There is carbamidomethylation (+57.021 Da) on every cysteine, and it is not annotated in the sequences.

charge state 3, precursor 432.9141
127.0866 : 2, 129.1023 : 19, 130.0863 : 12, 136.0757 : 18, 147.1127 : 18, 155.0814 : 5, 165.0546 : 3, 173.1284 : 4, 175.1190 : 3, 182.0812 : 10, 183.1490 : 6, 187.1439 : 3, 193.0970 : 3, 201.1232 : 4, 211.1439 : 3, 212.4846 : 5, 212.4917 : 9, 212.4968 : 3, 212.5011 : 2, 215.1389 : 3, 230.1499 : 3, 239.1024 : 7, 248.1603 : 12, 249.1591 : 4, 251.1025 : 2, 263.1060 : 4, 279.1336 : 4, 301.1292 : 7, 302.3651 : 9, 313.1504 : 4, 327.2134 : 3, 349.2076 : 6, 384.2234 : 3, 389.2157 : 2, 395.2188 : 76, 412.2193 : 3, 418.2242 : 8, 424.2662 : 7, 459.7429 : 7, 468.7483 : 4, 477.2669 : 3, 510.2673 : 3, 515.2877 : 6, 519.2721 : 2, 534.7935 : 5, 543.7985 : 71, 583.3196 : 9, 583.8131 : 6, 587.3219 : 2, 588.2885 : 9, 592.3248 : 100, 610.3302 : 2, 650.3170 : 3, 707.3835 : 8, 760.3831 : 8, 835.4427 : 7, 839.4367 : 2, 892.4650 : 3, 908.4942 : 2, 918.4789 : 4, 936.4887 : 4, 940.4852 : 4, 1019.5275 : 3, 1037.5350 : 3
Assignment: IPGIRPGEQTTK, high, 99%
Mods: none; Molecular formula: C56H97N17O18; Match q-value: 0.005; Protein match: Protein translocase subunit SecY (secY, A0A2S6FBB3); Location: 350-361; Taxon: Legionella pneumophila; Observed mass: 1295.720 Da; Order not shown by the fragments: I4-R5, P6-E8
Ion assignments: 127.0866 is internal PG-CO, 129.1023 is y1-H2O, 130.0863 is y1-NH3, 147.1127 is y1, 155.0814 is internal PG, 183.1490 is a2, 211.1439 is b2, 230.1499 is y2-H2O, 248.1603 is y2, 327.2134 is internal GIR, 349.2076 is y3, 395.2188 is y11+++, 424.2662 is internal PGIR, 477.2669 is y4, 515.2877 is y9++, 534.7935 is y10-H2O++, 543.7985 is y10++, 583.3196 is y11-H2O++, 583.8131 is y11-NH3++, 592.3248 is y11++, 760.3831 is y7

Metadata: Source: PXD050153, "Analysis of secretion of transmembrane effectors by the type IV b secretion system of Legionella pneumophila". The sample originates from Legionella pneumophila. Protease for the digest: trypsin. Run on Q Exactive, fragmented with HCD.